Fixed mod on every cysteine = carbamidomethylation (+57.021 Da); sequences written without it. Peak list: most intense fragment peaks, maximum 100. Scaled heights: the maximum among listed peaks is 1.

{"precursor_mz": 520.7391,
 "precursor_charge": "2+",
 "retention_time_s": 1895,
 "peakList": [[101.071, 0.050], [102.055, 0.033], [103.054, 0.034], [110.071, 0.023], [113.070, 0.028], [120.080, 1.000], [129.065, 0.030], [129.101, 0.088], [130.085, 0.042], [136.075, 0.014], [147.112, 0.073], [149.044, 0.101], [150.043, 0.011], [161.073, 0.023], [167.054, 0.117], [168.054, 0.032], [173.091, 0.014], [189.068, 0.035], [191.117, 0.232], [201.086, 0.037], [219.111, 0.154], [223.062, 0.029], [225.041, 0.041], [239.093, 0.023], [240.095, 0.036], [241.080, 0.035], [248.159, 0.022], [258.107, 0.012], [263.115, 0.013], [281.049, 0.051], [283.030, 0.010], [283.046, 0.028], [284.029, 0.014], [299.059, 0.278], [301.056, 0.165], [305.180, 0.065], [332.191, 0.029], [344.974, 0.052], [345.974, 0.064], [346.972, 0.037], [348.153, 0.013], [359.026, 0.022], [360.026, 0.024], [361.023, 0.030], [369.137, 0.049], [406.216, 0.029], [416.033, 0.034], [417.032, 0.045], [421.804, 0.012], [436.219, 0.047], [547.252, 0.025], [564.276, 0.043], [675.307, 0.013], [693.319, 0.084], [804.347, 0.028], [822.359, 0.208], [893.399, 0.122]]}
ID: FAEEQMGTK [99%]
Modified residues: none; Monoisotopic mass: 1039.4644 Da; Intensity explained: 62%; Backbone bonds with an ion: 8 of 8; Observed mass: 1039.464 Da; Residues whose order the peaks leave open: none
Explained peaks: 101.07 = imm Q; 102.06 = imm E; 120.08 = imm F; 129.10 = y1-H2O; 130.09 = y1-NH3; 147.11 = y1; 161.07 = internal-MG-CO; 173.09 = internal-AE-CO; 189.07 = internal-MG; 191.12 = a2; 201.09 = internal-AE; 219.11 = b2; 240.10 = internal-EQ-H2O; 248.16 = y2; 258.11 = internal-EQ; 305.18 = y3; 348.15 = b3; 436.22 = y4; 547.25 = y5-NH3; 564.28 = y5; 675.31 = y6-H2O; 693.32 = y6; 804.35 = y7-H2O; 822.36 = y7; 893.40 = y8

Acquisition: Derived from Brugia malayi. The proteins underwent trypsin digestion. MS/MS on Q Exactive, fragmentation by HCD.